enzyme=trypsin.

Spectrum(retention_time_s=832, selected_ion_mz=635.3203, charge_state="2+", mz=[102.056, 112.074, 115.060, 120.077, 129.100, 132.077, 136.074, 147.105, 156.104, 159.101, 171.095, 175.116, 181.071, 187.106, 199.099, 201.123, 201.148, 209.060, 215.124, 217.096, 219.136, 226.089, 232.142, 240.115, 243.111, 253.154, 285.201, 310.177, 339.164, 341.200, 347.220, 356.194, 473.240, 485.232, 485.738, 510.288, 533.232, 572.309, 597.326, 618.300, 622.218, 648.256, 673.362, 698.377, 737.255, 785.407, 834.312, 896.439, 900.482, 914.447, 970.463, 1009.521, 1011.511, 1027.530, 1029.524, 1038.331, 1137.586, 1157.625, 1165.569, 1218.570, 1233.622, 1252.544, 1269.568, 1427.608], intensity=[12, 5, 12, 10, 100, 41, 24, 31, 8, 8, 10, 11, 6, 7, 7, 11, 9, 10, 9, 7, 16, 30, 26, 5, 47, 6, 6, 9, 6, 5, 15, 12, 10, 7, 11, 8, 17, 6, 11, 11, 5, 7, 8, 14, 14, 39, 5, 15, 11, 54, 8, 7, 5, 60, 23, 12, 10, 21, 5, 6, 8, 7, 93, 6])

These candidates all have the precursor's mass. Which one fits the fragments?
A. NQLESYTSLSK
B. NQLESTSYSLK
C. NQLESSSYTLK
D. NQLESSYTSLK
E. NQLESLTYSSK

Chosen: B (NQLESTSYSLK). b and y ion matches: 7 for A, 9 for B, 7 for C, 7 for D and 7 for E.

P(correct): 99%
Interpreted peaks:
m/z 102.06: E immonium
m/z 136.07: Y immonium
m/z 243.11: b2
m/z 339.16: b3-17
m/z 356.19: b3
m/z 485.23: b4
m/z 510.29: y4
m/z 597.33: y5
m/z 698.38: y6
m/z 785.41: y7
m/z 896.44: y8-18
m/z 914.45: y8
m/z 1009.52: y9-18
m/z 1027.53: y9
m/z 1137.59: y10-18